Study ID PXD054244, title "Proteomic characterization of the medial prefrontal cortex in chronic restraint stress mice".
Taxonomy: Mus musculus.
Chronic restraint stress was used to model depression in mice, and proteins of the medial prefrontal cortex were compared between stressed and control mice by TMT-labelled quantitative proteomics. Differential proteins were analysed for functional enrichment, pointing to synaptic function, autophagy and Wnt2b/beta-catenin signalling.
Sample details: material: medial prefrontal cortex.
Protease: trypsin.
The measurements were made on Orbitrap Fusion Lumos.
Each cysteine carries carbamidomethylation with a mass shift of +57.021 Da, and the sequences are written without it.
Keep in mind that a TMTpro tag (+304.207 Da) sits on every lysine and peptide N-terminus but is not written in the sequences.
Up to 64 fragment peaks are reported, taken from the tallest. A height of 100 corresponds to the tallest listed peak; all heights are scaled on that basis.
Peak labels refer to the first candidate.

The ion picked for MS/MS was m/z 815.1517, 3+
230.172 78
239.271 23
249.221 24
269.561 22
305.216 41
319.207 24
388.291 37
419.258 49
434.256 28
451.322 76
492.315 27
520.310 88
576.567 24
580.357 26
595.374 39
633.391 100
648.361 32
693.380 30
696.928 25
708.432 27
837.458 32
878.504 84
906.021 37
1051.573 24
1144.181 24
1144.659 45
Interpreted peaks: 451.322 y1 +K, 580.357 y2 +E, 708.432 y3 +Q, 837.458 y4 +E, 906.021 y10^2, 419.258 b1 +N, 520.310 b2 +T, 633.391 b3 +L, 696.928 b7^2, 492.315 a2, 305.216 whole tag
First choice: NTLPTKETIEQEK, 0.99
PTMs: only the fixed ones; Calculated mass: 2442.4151 Da; Backbone bonds with an ion: 8 of 12; Species: Mus musculus; Residues the ladder does not order: P4-E7, T8-I9